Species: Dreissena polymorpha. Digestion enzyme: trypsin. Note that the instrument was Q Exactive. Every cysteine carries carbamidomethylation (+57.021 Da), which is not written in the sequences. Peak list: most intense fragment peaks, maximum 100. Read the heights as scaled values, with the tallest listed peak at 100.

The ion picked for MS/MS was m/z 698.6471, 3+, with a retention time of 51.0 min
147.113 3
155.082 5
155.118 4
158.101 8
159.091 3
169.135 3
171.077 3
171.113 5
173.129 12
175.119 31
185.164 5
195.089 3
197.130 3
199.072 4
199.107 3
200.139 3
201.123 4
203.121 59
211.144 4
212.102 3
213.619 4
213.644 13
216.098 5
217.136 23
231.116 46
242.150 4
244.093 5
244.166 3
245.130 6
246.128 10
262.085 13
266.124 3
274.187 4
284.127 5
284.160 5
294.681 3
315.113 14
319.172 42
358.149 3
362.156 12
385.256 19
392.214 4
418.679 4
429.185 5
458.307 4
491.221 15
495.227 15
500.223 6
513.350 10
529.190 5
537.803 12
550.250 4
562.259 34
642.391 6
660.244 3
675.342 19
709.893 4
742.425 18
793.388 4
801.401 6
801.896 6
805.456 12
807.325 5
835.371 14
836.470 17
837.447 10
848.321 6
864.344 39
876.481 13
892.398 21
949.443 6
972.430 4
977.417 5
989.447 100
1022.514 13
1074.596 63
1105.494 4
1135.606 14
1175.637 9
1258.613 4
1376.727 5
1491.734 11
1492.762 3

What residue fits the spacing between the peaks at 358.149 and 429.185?
Difference 71.036, in line with alanine (A) (residue mass 71.037).

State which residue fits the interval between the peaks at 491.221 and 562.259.
The separation is 71.038, consistent with alanine (A) at residue mass 71.037.

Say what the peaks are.
175.119: y1 +R, 319.172: y3 +GS, 491.221: y5 +GD, 562.259: y6 +A, 675.342: y7 +L, 835.371: y8 +C, 892.398: y9 +G, 989.447: y10 +P, 495.227: y10++, 358.149: b3 +YGH, 429.185: b4 +A, 500.223: b5 +A, 807.325: b7 +CF, 864.344: b8 +G, 977.417: b9 +L, 1105.494: b10 +Q, 972.430: y10-NH3, 550.250: y11-H2O++, 242.150: internal LAG, 244.093: internal AGD, 266.124: internal GHA, 315.113: internal PGC

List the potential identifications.
YGHAACFGLQPGCLAGDGSR
Match probability: 0.99
Another precursor seems to contribute: MVMIQDSNTPTAYEKPLR, charge 3, m/z 698.68; its peaks: 231.116: b2, 362.156: b3, 385.256: y3, 513.350: y4, 642.391: y5, 805.456: y6, 1074.596: y9, 1175.637: y10, 1491.734: y13